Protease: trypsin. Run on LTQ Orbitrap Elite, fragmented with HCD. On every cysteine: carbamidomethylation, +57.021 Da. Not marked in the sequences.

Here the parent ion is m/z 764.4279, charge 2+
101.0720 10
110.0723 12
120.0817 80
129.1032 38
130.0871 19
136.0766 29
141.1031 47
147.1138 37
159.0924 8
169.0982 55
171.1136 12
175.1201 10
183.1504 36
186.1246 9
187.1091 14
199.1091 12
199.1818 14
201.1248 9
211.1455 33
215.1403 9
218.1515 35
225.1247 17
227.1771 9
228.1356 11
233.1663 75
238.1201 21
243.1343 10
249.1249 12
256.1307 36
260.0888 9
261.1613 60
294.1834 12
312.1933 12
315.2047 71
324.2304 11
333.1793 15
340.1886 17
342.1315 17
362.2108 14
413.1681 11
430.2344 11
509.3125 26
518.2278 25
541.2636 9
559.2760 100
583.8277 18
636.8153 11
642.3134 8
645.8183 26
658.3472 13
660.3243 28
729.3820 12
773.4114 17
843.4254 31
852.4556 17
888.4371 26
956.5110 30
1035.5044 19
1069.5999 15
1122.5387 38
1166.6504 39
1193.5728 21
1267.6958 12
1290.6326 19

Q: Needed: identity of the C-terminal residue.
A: Lysine, K.

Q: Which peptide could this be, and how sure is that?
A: LFTPLLNAVEDPAK (prob. 0.99)

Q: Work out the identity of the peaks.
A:
120.0817	F immonium
129.1032	y1-H2O+
130.0871	y1-NH3+
141.1031	internal-PA-CO
147.1138	y1+
169.0982	internal-PA
171.1136	internal-AV
183.1504	internal-PL-CO
199.1091	internal-TP
199.1818	internal-LL-CO
201.1248	y2-NH3+
211.1455	internal-PL
218.1515	y2+
227.1771	internal-LL
228.1356	internal-LN
233.1663	a2+
249.1249	internal-FT
261.1613	b2+
294.1834	internal-TPL-H2O
312.1933	internal-TPL
315.2047	y3+
324.2304	internal-PLL
342.1315	internal-EDP
362.2108	b3+
413.1681	internal-EDPA
430.2344	y4+
509.3125	internal-PLLNA
541.2636	y5-H2O+
559.2760	y5+
583.8277	y11++
658.3472	y6+
729.3820	y7+
843.4254	y8+
956.5110	y9+
1069.5999	y10+
1166.6504	y11+
1267.6958	y12+

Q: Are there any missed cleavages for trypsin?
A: Missed sites: 0.

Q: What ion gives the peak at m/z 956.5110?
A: m/z 956.5110 = y9+; the last 9 residues (LNAVEDPAK), charge 1+.

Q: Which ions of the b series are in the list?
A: b2 and b3.

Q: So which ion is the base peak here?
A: The ion observed at m/z 559.2760 is y5+. It represents the last 5 residues (EDPAK), charge 1+.